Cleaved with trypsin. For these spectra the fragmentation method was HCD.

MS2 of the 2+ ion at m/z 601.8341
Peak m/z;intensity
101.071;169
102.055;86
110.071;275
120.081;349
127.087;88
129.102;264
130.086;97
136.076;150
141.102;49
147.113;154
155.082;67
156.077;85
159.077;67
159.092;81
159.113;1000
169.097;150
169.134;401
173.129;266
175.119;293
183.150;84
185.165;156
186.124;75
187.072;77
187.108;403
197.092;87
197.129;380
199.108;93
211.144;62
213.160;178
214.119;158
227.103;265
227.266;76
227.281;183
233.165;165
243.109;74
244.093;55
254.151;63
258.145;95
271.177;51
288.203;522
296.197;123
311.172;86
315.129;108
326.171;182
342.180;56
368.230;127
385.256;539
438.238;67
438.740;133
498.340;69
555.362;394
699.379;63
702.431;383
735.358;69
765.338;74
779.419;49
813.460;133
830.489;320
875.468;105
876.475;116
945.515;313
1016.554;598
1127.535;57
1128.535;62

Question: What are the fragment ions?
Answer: 101.071 is imm Q, 120.081 is imm F, 159.077 is int(AD-CO), 159.113 is a2+, 169.097 is b2-H2O+, 175.119 is y1+, 183.150 is int(IP-CO), 187.072 is int(AD), 187.108 is b2+, 211.144 is int(IP), 244.093 is int(DQ), 258.145 is b3+, 271.177 is y2-NH3+, 288.203 is y2+, 315.129 is int(ADQ), 368.230 is y3-NH3+, 385.256 is y3+, 498.340 is y4+, 555.362 is y5+, 702.431 is y6+, 813.460 is y7-NH3+, 830.489 is y7+, 945.515 is y8+, 1016.554 is y9+

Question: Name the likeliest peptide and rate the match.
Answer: SVADQFGIPIR
Estimated confidence: 0.99

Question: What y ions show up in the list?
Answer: y1, y2, y3, y4, y5, y6, y7, y8 and y9.

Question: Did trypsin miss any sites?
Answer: None were missed.

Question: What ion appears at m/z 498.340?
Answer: Ion: y4+. m/z: 498.340. Corresponds to the last 4 residues (IPIR), charge 1+.